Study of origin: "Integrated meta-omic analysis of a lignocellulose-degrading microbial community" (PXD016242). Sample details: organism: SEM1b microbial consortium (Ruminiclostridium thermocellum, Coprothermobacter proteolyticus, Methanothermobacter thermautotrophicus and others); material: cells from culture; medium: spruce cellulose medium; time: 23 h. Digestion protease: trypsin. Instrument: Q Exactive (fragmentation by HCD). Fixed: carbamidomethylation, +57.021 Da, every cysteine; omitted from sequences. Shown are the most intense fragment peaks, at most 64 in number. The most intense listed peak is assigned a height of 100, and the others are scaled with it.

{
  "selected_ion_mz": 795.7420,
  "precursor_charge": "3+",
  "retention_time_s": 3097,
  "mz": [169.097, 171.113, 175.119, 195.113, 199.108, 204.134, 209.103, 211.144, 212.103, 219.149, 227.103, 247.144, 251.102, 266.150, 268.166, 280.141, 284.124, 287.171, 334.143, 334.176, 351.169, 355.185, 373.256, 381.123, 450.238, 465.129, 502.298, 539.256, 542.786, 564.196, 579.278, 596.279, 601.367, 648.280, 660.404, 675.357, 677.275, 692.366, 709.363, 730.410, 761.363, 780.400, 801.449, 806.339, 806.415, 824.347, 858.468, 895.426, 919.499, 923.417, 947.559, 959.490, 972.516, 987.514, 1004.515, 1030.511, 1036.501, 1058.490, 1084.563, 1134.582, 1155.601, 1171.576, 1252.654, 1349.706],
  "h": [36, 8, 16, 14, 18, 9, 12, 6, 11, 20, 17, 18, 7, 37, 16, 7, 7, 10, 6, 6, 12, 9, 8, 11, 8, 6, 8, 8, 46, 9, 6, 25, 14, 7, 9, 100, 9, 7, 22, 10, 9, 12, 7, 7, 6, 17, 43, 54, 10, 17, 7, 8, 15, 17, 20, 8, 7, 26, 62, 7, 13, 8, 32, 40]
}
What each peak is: 175.12 y1, 373.26 y3, 502.30 y4, 601.37 y5, 730.41 y6, 801.45 y7, 858.47 y8, 987.51 y9, 1084.56 y10, 542.79 y10^2, 1155.60 y11, 1252.65 y12, 1349.71 y13, 675.36 y13^2, 247.14 b2, 824.35 b7, 923.42 b8, 1036.50 b9, 806.34 b7-H2O, 219.15 a2, 895.43 a8, 169.10 int(PA), 195.11 int(PP), 199.11 int(PE-CO), 211.14 int(LP), 227.10 int(PE), 266.15 int(PPA), 284.12 int(PEG), 334.14 int(SM(+15.99)V), 465.13 int(DDSM(+15.99))
Peptide matches:
1. FVIDDSM(+15.99)VLPPAPEGAEVEVVR (confidence 0.99)
Chemical formula: C106H169N25O35S
Calculated monoisotopic mass: 2384.1934 Da
Matched intensity: 66%
Protein's organism: Acetivibrio thermocellus
Precursor neutral mass: 2384.204 Da
Order taken from the database: F1-V2, I3-M7